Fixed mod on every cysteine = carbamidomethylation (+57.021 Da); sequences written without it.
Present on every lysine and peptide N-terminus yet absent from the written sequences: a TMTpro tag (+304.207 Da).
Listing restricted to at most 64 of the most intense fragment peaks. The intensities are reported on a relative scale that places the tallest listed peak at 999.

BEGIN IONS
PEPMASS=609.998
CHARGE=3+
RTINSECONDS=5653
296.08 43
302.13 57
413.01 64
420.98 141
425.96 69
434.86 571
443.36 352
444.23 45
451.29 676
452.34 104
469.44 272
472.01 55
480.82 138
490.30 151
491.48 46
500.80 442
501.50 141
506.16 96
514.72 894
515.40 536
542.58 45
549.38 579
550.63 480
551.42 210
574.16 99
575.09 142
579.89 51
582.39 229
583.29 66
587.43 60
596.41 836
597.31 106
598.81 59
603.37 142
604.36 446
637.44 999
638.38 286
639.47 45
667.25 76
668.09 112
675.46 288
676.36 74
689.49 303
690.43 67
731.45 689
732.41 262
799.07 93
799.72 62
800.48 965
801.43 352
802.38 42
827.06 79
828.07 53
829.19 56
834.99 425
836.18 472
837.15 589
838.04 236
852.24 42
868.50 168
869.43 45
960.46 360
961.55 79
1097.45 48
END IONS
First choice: NALQHCYWK
ID confidence: 99%
Other contenders: none found
Backbone bonds with an ion: 7 of 8
From protein: Lymphoid-specific helicase (HELLS, Q9NRZ9)
Explained peaks: b5^2 at 434.86; y1 at 451.29; y1 M+1 at 452.34; y4^2 at 480.82; b2 at 490.30; b2 M+1 at 491.48; b6^2 at 514.72; y5^2 at 549.38; b7-18^2 at 587.43; b7^2 at 596.41; b3 at 603.37; y2 at 637.44; y2 M+1 at 638.38; b8^2 at 689.49; b4 at 731.45; b4 M+1 at 732.41; y3 at 800.48; y3 M+1 at 801.43; b5 at 868.50; b5 M+1 at 869.43; y4 at 960.46; y4 M+1 at 961.55; y5 at 1097.45

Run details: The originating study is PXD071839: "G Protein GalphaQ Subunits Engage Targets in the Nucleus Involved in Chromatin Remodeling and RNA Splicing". Sample origin: Homo sapiens. Sample details: strain: HEK293A; material: cells; extract: streptavidin pulldown of biotinylated proteins; multiplexed conditions: Galphaq(Q209L)-TurboID, Galphaq(wild type)-TurboID, TurboID-CaaX control. The sample was digested using trypsin. For these measurements the instrument was Orbitrap Fusion and fragmentation was done by CID. The fragment scans are low resolution (about ±0.5 m/z).